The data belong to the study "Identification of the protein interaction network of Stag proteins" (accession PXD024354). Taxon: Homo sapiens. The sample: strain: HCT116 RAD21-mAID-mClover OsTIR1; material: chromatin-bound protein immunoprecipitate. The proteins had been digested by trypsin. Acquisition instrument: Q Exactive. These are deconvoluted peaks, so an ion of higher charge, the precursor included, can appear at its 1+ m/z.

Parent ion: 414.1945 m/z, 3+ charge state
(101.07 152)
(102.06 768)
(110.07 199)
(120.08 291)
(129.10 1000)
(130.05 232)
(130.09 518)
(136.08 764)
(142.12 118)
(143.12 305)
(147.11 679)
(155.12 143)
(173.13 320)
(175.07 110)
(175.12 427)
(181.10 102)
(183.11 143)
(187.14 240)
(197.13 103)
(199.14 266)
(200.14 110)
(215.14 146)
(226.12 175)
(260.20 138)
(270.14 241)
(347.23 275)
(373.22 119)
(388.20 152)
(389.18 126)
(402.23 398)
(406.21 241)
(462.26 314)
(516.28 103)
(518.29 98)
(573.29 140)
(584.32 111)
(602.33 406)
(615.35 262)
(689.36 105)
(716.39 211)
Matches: {"KNYEDEDSLK": "near certain, 99%"}
Formula: C52H81N13O22; Monoisotopic mass: 1239.5619 Da; Bonds covered: 5 of 9; Protein match: DNA topoisomerase 2-alpha (TOP2A, P11388); Residues: 520-529
Peak assignments:
(101.07 152) <n/a>
(102.06 768) <immonium E>
(110.07 199) <n/a>
(120.08 291) <n/a>
(129.10 1000) <y1-H2O>
(130.05 232) <n/a>
(130.09 518) <y1-NH3>
(136.08 764) <immonium Y>
(142.12 118) <n/a>
(143.12 305) <n/a>
(147.11 679) <y1>
(155.12 143) <n/a>
(173.13 320) <n/a>
(175.07 110) <n/a>
(175.12 427) <n/a>
(181.10 102) <n/a>
(183.11 143) <n/a>
(187.14 240) <n/a>
(197.13 103) <n/a>
(199.14 266) <n/a>
(200.14 110) <n/a>
(215.14 146) <n/a>
(226.12 175) <b2-NH3>
(260.20 138) <y2>
(270.14 241) <n/a>
(347.23 275) <y3>
(373.22 119) <n/a>
(388.20 152) <b3-H2O>
(389.18 126) <b3-NH3>
(402.23 398) <n/a>
(406.21 241) <b3>
(462.26 314) <y4>
(516.28 103) <n/a>
(518.29 98) <n/a>
(573.29 140) <y5-H2O>
(584.32 111) <n/a>
(602.33 406) <n/a>
(615.35 262) <n/a>
(689.36 105) <n/a>
(716.39 211) <n/a>